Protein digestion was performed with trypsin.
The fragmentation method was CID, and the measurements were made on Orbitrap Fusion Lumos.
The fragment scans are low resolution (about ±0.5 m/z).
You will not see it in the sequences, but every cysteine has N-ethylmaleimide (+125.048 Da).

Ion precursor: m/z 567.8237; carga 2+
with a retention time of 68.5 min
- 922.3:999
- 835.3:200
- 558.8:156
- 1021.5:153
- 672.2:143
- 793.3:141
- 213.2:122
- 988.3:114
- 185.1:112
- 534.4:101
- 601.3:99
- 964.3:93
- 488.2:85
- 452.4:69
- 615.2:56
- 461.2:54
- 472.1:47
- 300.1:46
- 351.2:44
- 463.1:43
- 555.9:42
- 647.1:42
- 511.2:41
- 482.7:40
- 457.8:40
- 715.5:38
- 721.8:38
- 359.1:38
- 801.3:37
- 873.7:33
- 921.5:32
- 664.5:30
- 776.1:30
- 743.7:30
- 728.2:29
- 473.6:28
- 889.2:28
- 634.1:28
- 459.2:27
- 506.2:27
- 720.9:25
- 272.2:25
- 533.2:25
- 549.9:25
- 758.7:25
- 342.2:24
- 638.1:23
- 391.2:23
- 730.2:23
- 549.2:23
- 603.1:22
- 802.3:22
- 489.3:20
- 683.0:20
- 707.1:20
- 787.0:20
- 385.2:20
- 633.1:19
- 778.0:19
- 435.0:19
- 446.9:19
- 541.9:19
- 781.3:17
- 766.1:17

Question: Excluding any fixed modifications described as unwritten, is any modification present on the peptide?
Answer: Modifications to report: none.

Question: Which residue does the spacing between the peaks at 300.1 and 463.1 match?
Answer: The gap equals 163.0 and corresponds to tyrosine (Y), which has a residue mass of 163.1.

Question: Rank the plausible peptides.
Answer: IGEYALELVK (99%)

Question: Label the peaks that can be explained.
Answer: {"300.1": "b3", "342.2": "y3-NH3", "359.1": "y3", "463.1": "b4", "488.2": "y4", "489.3": "y4 isotope", "558.8": "precursor-H2O^2", "601.3": "y5", "672.2": "y6", "835.3": "y7", "964.3": "y8", "988.3": "b9", "1021.5": "y9"}

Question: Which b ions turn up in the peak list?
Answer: b3, b4 and b9.